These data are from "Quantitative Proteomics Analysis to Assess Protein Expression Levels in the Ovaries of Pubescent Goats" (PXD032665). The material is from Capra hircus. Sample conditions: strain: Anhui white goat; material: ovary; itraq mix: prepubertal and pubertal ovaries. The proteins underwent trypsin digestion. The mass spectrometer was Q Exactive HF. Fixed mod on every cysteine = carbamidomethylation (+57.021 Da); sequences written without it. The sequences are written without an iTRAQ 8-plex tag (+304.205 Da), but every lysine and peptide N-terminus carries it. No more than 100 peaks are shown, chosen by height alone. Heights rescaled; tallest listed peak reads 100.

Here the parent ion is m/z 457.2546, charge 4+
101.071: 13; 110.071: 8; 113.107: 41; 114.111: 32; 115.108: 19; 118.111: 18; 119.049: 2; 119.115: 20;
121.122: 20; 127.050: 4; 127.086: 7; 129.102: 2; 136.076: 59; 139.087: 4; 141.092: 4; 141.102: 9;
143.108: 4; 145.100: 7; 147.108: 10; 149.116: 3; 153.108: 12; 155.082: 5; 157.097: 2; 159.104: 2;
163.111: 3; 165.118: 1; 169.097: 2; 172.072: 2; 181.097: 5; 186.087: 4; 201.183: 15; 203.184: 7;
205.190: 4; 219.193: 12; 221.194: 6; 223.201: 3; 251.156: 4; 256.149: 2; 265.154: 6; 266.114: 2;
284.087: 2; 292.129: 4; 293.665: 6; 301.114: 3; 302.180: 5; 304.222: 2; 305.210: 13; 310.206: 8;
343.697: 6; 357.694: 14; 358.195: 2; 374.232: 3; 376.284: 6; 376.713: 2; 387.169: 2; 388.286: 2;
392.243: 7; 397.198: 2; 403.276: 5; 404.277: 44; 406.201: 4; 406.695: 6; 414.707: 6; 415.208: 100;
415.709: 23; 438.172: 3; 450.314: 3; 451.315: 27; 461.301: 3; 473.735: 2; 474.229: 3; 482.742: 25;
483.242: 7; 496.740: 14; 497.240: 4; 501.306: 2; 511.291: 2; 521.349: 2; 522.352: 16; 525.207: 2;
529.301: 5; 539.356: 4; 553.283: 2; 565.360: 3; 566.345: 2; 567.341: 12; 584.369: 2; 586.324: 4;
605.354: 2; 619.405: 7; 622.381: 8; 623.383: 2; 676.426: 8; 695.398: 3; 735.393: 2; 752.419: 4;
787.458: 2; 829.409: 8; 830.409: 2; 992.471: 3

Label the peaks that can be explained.
y1 +K = 451.315, y2 +N = 565.360, y3 +G = 622.381, b1 +S = 392.243, b2 +H = 529.301, b2++ = 265.154, b3 +G = 586.324, b3++ = 293.665, b4++ +Q = 357.694, b5 +D = 829.409, b5++ = 415.208, b6 +Y = 992.471, b6++ = 496.740, b7++ +L = 553.283, y3-NH3 = 605.354, b2-H2O = 511.291, b2-H2O++ = 256.149, b5-H2O++ = 406.201, b5-NH3++ = 406.695, a2 = 501.306, internal VG-CO = 129.102, internal VG = 157.097, internal GN = 172.072, internal GQ = 186.087, internal GQD = 301.114, internal HGQD = 438.172, immonium Q = 101.071, immonium H = 110.071, immonium Y = 136.076, tag ion = 305.210, reporter = 113.107, reporter = 114.111, reporter = 115.108, reporter = 118.111, reporter = 119.115, reporter = 121.122, b4++ 13C = 358.195, b5++ 13C = 415.709, b6++ 13C = 497.240, y3 13C = 623.383, b5 13C = 830.409

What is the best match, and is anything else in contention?
SHGQDYLVGNK
Chance of being right: 99%
Likely co-fragmented peptide: VYQGPAK (3+), giving y2 = 522.352, b2 = 567.341, y3 = 619.405, y4 = 676.426, b3 = 695.398, b4 = 752.419